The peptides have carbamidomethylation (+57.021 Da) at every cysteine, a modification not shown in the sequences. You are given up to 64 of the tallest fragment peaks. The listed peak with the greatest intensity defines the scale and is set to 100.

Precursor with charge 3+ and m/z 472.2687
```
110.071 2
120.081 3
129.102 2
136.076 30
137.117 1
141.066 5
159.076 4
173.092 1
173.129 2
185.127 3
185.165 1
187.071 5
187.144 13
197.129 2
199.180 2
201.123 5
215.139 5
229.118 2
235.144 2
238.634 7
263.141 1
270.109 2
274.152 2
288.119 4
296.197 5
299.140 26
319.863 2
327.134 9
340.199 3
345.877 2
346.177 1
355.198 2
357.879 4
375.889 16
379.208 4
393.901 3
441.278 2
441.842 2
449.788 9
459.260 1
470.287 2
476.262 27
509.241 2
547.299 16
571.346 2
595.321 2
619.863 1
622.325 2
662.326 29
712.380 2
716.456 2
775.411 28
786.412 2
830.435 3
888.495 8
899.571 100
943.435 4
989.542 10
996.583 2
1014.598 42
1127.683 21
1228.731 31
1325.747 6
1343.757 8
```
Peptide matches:
1) ADTLDPALLR[Label:13C(6)15N(4)]PGR[Label:13C(6)15N(4)] - firm
Mods: a heavy SILAC label on R10 and a heavy SILAC label on R13
Calculated mass: 1413.7843 Da
Mass error: -0.0 ppm
Source protein: 26S proteasome regulatory subunit 6B (PSMC4, P43686)
Location: 314-326
Taxon: Homo sapiens
Measured neutral mass: 1413.784 Da
Identified fragments: 159.076 (a2), 185.127 (y1), 187.071 (b2), 187.144 (TL-CO internal), 197.129 (TL-H2O internal), 201.123 (LD-CO internal), 215.139 (TL internal), 229.118 (LD internal), 270.109 (b3-H2O), 288.119 (b3), 899.571 (y8), 996.583 (y9-H2O), 1014.598 (y9), 1127.683 (y10), 1228.731 (y11), 1325.747 (y12-H2O), 1343.757 (y12)

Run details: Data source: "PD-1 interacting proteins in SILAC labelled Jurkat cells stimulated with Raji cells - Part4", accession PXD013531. Source organism: Homo sapiens. Conditions of this sample: strain: Jurkat T cells with heavy-labelled Raji B cells; material: PD-1-OST affinity-purified complexes from cell lysate; extract: Strep-Tactin affinity purification. The proteins underwent trypsin digestion. Instrument = Orbitrap Fusion Lumos. Peaks come from MaxQuant's processed lists, in which most multiply charged fragments are given as 1+.